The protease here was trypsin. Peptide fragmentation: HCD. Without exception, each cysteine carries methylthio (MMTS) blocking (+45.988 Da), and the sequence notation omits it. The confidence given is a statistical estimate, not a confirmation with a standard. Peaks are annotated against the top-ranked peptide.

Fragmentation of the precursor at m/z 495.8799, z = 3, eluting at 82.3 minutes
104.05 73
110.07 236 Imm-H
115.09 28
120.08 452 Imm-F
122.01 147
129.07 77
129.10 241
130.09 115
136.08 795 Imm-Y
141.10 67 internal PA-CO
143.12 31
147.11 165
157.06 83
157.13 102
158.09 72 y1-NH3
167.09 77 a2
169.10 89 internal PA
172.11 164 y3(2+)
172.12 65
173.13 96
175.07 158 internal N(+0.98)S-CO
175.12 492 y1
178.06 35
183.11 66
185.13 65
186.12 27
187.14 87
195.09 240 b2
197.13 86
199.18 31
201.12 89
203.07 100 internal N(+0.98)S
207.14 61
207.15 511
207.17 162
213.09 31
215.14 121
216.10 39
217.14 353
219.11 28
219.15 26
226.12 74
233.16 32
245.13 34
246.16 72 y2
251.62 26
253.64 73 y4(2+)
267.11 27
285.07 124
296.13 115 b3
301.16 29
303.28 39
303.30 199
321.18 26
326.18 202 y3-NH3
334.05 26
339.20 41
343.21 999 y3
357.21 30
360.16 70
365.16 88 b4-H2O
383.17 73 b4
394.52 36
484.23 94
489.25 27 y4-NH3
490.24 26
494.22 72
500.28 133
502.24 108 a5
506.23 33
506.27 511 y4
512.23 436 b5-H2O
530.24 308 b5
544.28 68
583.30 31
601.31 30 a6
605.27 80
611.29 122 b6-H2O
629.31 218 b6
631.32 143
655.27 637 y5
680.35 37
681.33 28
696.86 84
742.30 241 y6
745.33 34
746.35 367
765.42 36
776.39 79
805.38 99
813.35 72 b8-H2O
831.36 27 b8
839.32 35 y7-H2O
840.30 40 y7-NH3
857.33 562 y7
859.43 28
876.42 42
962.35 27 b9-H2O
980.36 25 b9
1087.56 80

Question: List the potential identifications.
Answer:
1) GHTSFVN(+0.98)SCYPAR - secure

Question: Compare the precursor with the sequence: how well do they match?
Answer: We calculate m/z 495.8798, so the error is +0.1 ppm.

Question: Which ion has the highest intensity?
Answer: At m/z 343.21: y3, corresponding to the last 3 residues (PAR), charge 1+.

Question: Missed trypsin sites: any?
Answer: Missed cleavages: none.

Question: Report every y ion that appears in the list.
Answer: y1, y2, y3, y4, y5, y6 and y7.